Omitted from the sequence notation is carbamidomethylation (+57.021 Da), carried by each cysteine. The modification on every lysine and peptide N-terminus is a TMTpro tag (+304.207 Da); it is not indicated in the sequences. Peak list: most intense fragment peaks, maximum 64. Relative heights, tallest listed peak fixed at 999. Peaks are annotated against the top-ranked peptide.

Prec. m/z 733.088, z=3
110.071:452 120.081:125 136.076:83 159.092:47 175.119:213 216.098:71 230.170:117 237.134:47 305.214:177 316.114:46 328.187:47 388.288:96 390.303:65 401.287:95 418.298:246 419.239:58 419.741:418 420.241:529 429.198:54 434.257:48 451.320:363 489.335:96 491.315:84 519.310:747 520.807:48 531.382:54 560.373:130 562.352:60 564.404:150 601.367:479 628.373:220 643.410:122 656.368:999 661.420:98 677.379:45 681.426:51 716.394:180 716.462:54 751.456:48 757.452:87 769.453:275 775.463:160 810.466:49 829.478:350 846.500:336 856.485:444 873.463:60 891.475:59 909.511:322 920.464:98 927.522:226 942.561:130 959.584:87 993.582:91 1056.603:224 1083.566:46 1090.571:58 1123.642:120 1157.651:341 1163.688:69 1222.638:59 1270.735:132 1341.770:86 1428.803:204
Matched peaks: 175.119 y1 +R; 401.287 y3 +LI; 601.367 y5 +AE; 716.394 y6 +D; 829.478 y7 +L; 942.561 y8 +I; 1056.603 y9 +N; 1157.651 y10 +T; 1270.735 y11 +L; 1341.770 y12 +A; 1428.803 y13 +S; 420.241 b1 +D; 519.310 b2 +V; 656.368 b3 +H; 769.453 b4 +L; 856.485 b5 +S; 927.522 b6 +A; 520.807 b7 2+ +L; 419.741 b5-H2O 2+; 909.511 b6-H2O; 1123.642 b8-H2O; 491.315 a2; 628.373 a3; 216.098 int(TN); 237.134 int(VH); 316.114 int(DAE); 429.198 int(LDAE); 110.071 immonium H; 305.214 tag ion
Match: DVHLSALTNILDAELIR, very strong
Bonds covered: 14 of 16 | Measured neutral mass: 2196.242 Da
Probable second peptide in the scan: IGSDQDLGIELLNVLHR (3+), giving 562.352 b3; 677.379 b4; 751.456 y6; 920.464 b6; 993.582 y8; 1090.571 b8; 1163.688 y10

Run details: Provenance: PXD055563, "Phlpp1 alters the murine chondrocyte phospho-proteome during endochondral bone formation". Sample from Mus musculus. Recorded for this sample: material: chondrocytes; extract: total protein (unenriched); fraction: 08. Digestion protease: trypsin. The instrument used was Orbitrap Fusion Lumos.